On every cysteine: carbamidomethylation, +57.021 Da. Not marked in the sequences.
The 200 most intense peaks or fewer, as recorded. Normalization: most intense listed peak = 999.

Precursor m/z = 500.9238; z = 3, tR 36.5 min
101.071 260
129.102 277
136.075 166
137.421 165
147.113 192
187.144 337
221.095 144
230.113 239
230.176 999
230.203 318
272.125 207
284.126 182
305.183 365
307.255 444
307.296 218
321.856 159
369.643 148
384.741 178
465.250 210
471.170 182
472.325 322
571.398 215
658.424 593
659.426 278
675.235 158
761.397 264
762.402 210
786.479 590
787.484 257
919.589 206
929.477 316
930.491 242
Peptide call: GDVATQPADEVISAK
Confidence: 0.90
Other contenders: none
Explained intensity: 25%
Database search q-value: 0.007
Stretches of unproven order: G1-V3, A4-Q6, P7-A8, D9-I12, S13-A14
Assignments: 101.071 immonium Q; 129.102 y1-H2O; 147.113 y1; 272.125 b3; 305.183 y3; 465.250 y9^2; 761.397 y7; 762.402 y7 13C; 929.477 y9

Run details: Organism: Ixodes ricinus. Experimental condition: material: whole tick protein extract (pooled ticks). Enzymatic digestion was performed using trypsin. For these measurements the instrument was Q Exactive HF and fragmentation was done by HCD.